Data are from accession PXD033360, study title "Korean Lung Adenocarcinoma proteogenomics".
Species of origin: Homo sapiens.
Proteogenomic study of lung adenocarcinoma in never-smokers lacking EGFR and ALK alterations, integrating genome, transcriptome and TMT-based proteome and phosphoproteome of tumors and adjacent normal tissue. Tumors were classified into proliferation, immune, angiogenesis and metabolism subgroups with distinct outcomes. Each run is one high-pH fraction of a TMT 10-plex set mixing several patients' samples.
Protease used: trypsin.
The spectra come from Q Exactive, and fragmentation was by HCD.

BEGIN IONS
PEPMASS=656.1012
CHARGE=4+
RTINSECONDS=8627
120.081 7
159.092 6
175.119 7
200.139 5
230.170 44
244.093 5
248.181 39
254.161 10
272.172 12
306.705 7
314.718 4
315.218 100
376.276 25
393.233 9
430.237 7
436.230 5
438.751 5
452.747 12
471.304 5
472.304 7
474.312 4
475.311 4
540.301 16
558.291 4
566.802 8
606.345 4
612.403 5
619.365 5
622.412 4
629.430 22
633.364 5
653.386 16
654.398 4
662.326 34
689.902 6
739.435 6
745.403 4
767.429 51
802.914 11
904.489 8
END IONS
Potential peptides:
#1 [+229.1629]-YFLNHIDQTTTWQDPRK[+229.1629] (99%)
PTMs: a TMT 6/10/11-plex tag on the N-terminus and a TMT 6/10/11-plex tag on K17
Formula: C114[13C]8H183N29[15N]2O33
Theoretical neutral mass: 2620.3804 Da
Precursor mass error: -1.8 ppm
Explained intensity: 69%
Backbone bonds with an ion: 9 of 16
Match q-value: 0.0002
Protein's organism: Homo sapiens
Residues whose order the peaks leave open: Q8-D14, P15-R16
Peaks accounted for:
120.08 F immonium
159.09 W immonium
230.17 tag ion
244.09 internal-DQ
254.16 internal-PR
306.71 y3-17^2
315.22 y3^2
376.28 y1
393.23 b1
452.75 b5^2
540.30 b2
558.29 b7-17^2
566.80 b7^2
612.40 y3-17
629.43 y3
653.39 b3
739.44 a4
745.40 y10^2
767.43 b4
802.91 y11^2
904.49 b5